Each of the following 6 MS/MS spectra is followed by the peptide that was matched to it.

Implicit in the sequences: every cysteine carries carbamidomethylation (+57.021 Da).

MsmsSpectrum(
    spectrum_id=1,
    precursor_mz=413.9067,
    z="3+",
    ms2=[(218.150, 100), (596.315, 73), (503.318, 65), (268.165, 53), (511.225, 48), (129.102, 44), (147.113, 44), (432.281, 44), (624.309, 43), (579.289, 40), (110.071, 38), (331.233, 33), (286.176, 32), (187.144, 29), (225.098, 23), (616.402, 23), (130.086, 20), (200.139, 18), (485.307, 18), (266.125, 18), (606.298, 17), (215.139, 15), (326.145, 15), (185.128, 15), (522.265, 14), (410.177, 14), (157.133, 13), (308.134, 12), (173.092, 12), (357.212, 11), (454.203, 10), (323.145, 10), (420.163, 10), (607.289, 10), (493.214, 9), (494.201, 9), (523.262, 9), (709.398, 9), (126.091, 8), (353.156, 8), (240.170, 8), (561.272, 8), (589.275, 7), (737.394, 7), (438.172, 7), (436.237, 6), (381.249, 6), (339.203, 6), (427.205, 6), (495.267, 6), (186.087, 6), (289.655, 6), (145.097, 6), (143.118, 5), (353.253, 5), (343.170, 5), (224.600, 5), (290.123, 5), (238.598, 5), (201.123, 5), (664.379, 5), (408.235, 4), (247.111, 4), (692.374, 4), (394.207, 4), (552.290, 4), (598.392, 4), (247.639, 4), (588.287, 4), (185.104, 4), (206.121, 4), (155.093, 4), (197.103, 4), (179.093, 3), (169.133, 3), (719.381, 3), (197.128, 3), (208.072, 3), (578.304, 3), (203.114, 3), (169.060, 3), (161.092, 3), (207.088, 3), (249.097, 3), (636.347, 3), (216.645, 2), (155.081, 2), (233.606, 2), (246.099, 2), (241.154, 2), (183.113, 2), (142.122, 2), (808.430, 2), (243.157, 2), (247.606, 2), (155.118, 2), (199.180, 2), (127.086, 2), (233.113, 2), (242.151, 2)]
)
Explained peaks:
147.113  y1 +K
218.150  y2 +A
331.233  y3 +I
432.281  y4 +T
216.645  y4²⁺
503.318  y5 +A
616.402  y6 +L
326.145  b3 +TSH
454.203  b4 +Q
511.225  b5 +G
624.309  b6 +L
737.394  b7 +L
808.430  b8 +A
129.102  y1-H2O
130.086  y1-NH3
200.139  y2-H2O
201.123  y2-NH3
485.307  y5-H2O
243.157  y5-H2O²⁺
598.392  y6-H2O
308.134  b3-H2O
493.214  b5-H2O
494.201  b5-NH3
247.111  b5-H2O²⁺
247.606  b5-NH3²⁺
606.298  b6-H2O
719.381  b7-H2O
161.092  a2
596.315  a6
709.398  a7
408.235  prec-NH3³⁺
145.097  int AT-CO
155.081  int AT-H2O
157.133  int LA-CO
173.092  int AT
185.128  int LA
186.087  int QG
187.144  int TI-CO
197.103  int SH-CO
197.128  int TI-H2O
207.088  int SH-H2O
215.139  int TI
225.098  int SH
266.125  int HQ
268.165  int LAT-H2O
286.176  int LAT
323.145  int HQG
353.156  int SHQ
357.212  int ATIA
410.177  int SHQG
110.071  imm. H
First choice: TSHQGLLATIAK - near certain
Backbone bonds with an ion: 9 of 11

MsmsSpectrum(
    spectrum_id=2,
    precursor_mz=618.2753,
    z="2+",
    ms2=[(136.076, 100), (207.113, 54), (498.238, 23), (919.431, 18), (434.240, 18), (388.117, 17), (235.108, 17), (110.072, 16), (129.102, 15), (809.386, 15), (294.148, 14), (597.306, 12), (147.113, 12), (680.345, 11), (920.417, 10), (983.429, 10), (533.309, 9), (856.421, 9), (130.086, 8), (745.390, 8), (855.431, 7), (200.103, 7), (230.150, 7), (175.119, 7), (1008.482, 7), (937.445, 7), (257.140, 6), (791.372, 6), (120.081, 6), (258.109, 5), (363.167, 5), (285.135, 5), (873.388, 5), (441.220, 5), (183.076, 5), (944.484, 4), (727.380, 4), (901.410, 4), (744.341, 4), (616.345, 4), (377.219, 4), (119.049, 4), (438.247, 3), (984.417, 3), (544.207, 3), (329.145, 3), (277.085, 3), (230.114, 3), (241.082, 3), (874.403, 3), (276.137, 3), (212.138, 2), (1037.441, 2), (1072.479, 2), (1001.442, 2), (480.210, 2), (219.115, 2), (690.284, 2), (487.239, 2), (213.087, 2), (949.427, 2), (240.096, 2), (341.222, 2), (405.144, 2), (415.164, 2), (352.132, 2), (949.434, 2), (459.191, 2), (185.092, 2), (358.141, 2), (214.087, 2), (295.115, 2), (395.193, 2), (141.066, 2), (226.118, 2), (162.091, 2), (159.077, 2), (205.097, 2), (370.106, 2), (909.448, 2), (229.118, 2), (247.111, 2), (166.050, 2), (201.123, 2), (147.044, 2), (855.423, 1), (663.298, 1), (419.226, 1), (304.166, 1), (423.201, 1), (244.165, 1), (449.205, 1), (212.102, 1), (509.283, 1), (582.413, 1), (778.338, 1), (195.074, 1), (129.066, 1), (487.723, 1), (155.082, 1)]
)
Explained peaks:
147.113  y1 +K
294.148  y2 +M[Oxidation]
441.220  y3 +F
498.238  y4 +G
597.306  y5 +V
744.341  y6 +M[Oxidation]
873.388  y7 +E
1001.442  y8 +Q
1072.479  y9 +A
235.108  b2 +YA
363.167  b3 +Q
129.102  y1-H2O
130.086  y1-NH3
230.150  y2-CH4SO
276.137  y2-H2O
377.219  y3-CH4SO
434.240  y4-CH4SO
533.309  y5-CH4SO
680.345  y6-CH4SO
809.386  y7-CH4SO
937.445  y8-CH4SO
983.429  y8-H2O
984.417  y8-NH3
1008.482  y9-CH4SO
207.113  a2
200.103  int AQ
205.097  int GF
219.115  int M[Oxidation]V-CO
230.114  int QE-CO
240.096  int QE-H2O
247.111  int M[Oxidation]V
258.109  int QE
277.085  int EM[Oxidation]
304.166  int VGF
329.145  int AQE
352.132  int GFM[Oxidation]
405.144  int QEM[Oxidation]
120.081  imm. F
136.076  imm. Y
First choice: YAQEM[Oxidation]VGFM[Oxidation]K - near certain
Backbone bonds with an ion: 9 of 9

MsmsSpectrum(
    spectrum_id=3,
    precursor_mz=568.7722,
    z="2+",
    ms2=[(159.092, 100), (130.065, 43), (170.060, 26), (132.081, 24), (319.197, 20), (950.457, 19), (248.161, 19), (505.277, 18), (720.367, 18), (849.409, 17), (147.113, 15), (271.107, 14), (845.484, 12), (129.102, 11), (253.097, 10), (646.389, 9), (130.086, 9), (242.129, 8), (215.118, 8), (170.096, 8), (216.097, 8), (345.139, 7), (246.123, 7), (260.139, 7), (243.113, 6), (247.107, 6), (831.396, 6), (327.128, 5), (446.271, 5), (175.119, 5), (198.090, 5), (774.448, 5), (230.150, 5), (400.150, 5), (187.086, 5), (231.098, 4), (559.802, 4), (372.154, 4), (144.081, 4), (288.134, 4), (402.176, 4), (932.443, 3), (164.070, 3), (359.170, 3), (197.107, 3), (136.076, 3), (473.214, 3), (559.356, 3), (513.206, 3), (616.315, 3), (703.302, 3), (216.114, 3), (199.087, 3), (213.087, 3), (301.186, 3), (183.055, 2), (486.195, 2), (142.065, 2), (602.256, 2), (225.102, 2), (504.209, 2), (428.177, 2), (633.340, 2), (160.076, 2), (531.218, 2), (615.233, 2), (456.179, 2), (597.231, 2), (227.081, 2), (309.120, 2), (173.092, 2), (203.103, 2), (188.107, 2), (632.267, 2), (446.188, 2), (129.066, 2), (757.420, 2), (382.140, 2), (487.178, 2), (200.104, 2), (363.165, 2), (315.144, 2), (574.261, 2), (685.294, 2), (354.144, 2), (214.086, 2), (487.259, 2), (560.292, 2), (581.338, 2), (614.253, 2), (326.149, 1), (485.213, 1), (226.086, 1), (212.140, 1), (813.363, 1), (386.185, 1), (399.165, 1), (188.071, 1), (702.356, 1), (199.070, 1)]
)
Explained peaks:
147.113  y1 +K
248.161  y2 +T
319.197  y3 +A
505.277  y4 +W
633.340  y5 +Q
720.367  y6 +S
849.409  y7 +E
950.457  y8 +T
288.134  b2 +WT
504.209  b4 +ES
632.267  b5 +Q
129.102  y1-H2O
130.086  y1-NH3
230.150  y2-H2O
301.186  y3-H2O
616.315  y5-NH3
702.356  y6-H2O
831.396  y7-H2O
932.443  y8-H2O
399.165  b3-H2O
486.195  b4-H2O
614.253  b5-H2O
260.139  a2
173.092  int AT
203.103  int TE-CO
213.087  int TE-H2O
216.097  int SQ
231.098  int TE
315.144  int QW
327.128  int ESQ-H2O
345.139  int ESQ
359.170  int WAT
386.185  int QWA
402.176  int SQW
446.188  int TESQ
473.214  int SQWA
531.218  int ESQW
159.092  imm. W
First choice: WTESQWATK - near certain
Backbone bonds with an ion: 8 of 8

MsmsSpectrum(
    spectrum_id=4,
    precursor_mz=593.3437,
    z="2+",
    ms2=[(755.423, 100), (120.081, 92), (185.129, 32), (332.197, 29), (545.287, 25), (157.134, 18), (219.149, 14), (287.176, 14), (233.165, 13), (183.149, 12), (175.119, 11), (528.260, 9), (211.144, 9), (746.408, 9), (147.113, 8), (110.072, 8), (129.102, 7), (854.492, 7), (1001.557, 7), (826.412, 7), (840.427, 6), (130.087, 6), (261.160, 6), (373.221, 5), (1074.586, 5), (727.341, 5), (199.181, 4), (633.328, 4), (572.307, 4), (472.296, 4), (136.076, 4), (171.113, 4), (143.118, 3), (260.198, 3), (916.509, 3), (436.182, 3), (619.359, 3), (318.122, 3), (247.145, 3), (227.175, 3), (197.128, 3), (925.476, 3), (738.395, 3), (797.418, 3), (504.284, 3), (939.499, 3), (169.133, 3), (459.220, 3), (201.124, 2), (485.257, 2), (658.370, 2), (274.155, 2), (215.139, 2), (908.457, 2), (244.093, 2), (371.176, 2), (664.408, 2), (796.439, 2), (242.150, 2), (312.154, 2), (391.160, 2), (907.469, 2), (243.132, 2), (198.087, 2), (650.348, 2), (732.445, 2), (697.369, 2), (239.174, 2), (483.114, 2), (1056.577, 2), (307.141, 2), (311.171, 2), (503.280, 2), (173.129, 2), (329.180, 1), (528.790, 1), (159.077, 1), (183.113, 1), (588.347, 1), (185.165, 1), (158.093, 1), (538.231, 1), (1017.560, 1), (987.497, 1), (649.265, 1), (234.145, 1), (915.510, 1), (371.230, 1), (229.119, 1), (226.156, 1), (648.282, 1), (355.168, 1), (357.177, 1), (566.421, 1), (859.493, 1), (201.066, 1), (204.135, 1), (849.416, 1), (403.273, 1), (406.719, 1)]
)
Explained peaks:
175.119  y1 +R
545.287  y4 +PLC
658.370  y5 +L
755.423  y6 +P
854.492  y7 +V
1001.557  y8 +F
185.129  b2 +AL
332.197  b3 +F
158.093  y1-NH3
318.122  y2-NH3
528.260  y4-NH3
738.395  y6-NH3
157.134  a2
169.133  int VP-CO
183.149  int PL-CO
197.128  int VP
211.144  int PL
219.149  int FV-CO
233.165  int LF-CO
247.145  int FV
261.160  int LF
371.176  int PLC
120.081  imm. F
First choice: ALFVPLPLCR - near certain
Backbone bonds with an ion: 6 of 9

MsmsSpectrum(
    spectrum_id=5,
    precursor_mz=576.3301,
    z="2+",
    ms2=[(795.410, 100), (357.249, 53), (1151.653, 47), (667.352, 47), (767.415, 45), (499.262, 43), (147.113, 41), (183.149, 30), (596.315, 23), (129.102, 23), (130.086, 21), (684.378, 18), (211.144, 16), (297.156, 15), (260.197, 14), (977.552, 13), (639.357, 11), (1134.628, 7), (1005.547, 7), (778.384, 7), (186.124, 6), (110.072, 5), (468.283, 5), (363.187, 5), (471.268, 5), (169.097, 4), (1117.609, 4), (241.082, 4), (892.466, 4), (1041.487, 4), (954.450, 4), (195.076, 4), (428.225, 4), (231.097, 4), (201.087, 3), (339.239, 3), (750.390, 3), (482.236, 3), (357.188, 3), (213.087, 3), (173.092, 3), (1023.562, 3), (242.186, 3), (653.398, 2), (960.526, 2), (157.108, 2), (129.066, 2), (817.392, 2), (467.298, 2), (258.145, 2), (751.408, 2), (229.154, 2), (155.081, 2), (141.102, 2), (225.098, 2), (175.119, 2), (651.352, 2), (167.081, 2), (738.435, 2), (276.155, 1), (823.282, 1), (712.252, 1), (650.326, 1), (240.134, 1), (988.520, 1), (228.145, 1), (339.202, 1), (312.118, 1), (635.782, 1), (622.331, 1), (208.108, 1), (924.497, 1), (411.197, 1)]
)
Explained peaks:
147.113  y1 +K
260.197  y2 +L
357.249  y3 +P
653.398  y6 +PAQ
228.145  b2 +RA
357.188  b3 +E
428.225  b4 +A
499.262  b5 +A
596.315  b6 +P
667.352  b7 +A
795.410  b8 +Q
892.466  b9 +P
1005.547  b10 +L
129.102  y1-H2O
130.086  y1-NH3
242.186  y2-H2O
339.239  y3-H2O
467.298  y4-H2O
468.283  y4-NH3
411.197  b4-NH3
482.236  b5-NH3
650.326  b7-NH3
778.384  b8-NH3
988.520  b10-NH3
471.268  a5
639.357  a7
767.415  a8
977.552  a10
1151.653  prec
141.102  int AP-CO
169.097  int AP
173.092  int AE-CO
183.149  int PL-CO
201.087  int AE
211.144  int PL
240.134  int AAP
297.156  int PAQ
339.202  int QPL
First choice: RAEAAPAQPLK - near certain
Backbone bonds with an ion: 9 of 10

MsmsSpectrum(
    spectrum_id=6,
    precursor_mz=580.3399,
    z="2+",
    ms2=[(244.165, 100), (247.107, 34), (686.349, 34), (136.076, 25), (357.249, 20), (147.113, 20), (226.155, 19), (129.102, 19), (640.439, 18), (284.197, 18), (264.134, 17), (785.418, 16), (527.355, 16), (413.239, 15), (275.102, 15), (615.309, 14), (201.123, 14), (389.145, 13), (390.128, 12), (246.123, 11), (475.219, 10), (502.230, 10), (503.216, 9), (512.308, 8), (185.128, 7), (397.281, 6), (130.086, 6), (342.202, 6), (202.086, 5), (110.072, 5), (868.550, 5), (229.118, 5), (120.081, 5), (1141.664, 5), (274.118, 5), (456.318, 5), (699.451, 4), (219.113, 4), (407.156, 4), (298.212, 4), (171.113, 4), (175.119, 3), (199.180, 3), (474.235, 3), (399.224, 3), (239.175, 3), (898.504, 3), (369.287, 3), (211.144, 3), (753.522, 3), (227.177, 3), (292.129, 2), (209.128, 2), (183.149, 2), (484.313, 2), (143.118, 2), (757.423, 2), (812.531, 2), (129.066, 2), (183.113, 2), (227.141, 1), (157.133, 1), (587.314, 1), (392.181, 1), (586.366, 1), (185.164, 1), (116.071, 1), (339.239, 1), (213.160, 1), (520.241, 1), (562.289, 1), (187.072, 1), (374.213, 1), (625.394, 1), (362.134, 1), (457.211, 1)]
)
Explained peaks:
147.113  y1 +K
244.165  y2 +P
357.249  y3 +L
456.318  y4 +V
527.355  y5 +A
640.439  y6 +I
753.522  y7 +I
868.550  y8 +D
292.129  b2 +QY
407.156  b3 +D
520.241  b4 +I
129.102  y1-H2O
130.086  y1-NH3
226.155  y2-H2O
227.141  y2-NH3
339.239  y3-H2O
274.118  b2-H2O
275.102  b2-NH3
389.145  b3-H2O
390.128  b3-NH3
502.230  b4-H2O
503.216  b4-NH3
615.309  b5-H2O
686.349  b6-H2O
785.418  b7-H2O
898.504  b8-H2O
264.134  a2
143.118  int AV-CO
157.133  int IA-CO
171.113  int AV
183.149  int LP-CO
185.128  int IA
185.164  int VL-CO
199.180  int II-CO
201.123  int DI-CO
211.144  int LP
213.160  int VL
227.177  int II
229.118  int DI
284.197  int IAV
298.212  int IIA
342.202  int DII
392.181  int YDI
397.281  int IIAV
413.239  int DIIA
136.076  imm. Y
First choice: QYDIIAVLPK - near certain
Backbone bonds with an ion: 8 of 9

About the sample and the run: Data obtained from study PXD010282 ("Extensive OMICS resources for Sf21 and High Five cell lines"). Species in the dataset: Spodoptera frugiperda and Trichoplusia ni. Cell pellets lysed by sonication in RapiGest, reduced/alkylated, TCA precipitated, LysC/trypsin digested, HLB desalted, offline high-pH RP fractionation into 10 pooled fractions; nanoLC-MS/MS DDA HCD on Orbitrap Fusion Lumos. Enzyme: trypsin. Peaks come from MaxQuant's processed lists, in which most multiply charged fragments are given as 1+.